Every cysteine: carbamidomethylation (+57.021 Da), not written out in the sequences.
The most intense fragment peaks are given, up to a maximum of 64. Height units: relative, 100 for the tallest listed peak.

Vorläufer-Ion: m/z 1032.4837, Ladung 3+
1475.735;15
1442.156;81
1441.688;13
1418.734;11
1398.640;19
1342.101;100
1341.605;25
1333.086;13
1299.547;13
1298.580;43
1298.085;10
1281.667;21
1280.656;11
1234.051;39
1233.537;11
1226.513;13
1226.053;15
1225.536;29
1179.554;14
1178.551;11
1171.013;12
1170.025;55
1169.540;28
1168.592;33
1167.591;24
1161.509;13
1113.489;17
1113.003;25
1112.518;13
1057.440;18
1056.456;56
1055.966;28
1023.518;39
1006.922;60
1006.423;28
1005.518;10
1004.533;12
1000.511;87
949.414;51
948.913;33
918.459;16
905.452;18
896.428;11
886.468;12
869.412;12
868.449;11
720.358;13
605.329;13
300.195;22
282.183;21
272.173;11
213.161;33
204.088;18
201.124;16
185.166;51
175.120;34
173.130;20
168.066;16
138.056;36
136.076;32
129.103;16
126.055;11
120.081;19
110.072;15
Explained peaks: 175.120 [y1 +R], 949.414 [y17++], 1006.922 [y18++ +D], 1056.456 [y19++ +V], 1113.003 [y20++ +L], 1170.025 [y21++ +N], 1234.051 [y22++ +Q], 1298.580 [y23++ +E], 1342.101 [y24++ +S], 1398.640 [y25++ +L], 1442.156 [y26++ +S], 213.161 [b2 +LV], 300.195 [b3 +S], 1161.509 [y21-NH3++], 1225.536 [y22-NH3++], 1333.086 [y24-H2O++], 282.183 [b3-H2O], 905.452 [b16-NH3++], 185.166 [a2], 173.130 [SL-CO internal], 201.124 [SL internal], 120.081 [immonium F]
Proposed sequence: LVSLSEQNLVDCSRPQGNQGCN(+0.98)GGFMAR (speculative); alternatively LVSLSEQNLVDCSRPQGN(+0.98)QGCNGGFMAR (speculative)
Positional isomers that this scan does not fully resolve.

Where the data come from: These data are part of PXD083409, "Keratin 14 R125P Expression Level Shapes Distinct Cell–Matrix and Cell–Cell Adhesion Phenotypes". Taxon: Homo sapiens. Conditions of this sample: material: integrin adhesion complexes from keratinocytes; time: 72 h culture; extract: DTBP-crosslinked integrin adhesion complex isolation, in-gel trypsin digestion. Protein digestion was performed with trypsin. Acquired on Q Exactive HF.